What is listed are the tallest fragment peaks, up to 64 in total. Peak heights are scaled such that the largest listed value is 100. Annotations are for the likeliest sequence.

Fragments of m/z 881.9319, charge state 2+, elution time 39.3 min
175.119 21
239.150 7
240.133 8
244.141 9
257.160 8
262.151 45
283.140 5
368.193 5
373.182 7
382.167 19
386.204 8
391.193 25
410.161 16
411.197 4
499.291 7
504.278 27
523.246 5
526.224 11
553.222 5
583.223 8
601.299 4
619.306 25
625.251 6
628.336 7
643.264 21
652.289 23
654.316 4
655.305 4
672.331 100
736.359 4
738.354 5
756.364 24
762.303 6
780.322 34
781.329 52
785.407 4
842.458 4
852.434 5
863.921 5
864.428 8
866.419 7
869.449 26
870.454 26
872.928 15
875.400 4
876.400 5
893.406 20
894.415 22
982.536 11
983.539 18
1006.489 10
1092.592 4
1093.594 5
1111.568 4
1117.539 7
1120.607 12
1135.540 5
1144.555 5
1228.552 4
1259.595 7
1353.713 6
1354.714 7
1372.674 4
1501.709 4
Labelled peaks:
mz,ion
175.119,y1
262.151,y2
391.193,y3
504.278,y4
619.306,y5
756.364,y6
869.449,y7
982.536,y8
1111.568,y9
1353.713,y11
257.160,b2
410.161,b3
523.246,b4
652.289,b5
781.329,b6
894.415,b7
1144.555,b9
1259.595,b10
1372.674,b11
1501.709,b12
244.141,y2-H2O
373.182,y3-H2O
601.299,y5-H2O
738.354,y6-H2O
239.150,b2-H2O
240.133,b2-NH3
876.400,b7-H2O
382.167,a3
866.419,a7
872.928,parent-H2O²⁺
870.454,y7 iso1
1354.714,y11 iso1
What it could be: {"KQELEEILHDLESR + an aluminium ion in place of three protons (+23.958 Da) (site open)": "90%"}
Protein match: Myosin-10 (MYH10, P35580); Residues: 917-930; Protein's organism: Homo sapiens

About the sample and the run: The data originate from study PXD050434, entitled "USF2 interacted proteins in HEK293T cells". The sample was sourced from Homo sapiens. Sample conditions: strain: HEK293T; material: cells; genotype: overexpression of GFP-USF2; treatment: GFP-Trap pull-down (bait GFP-USF2); extract: GFP-Trap eluate. Protease for the digest: trypsin. Fragmentation by HCD; spectra measured on Orbitrap Exploris 240.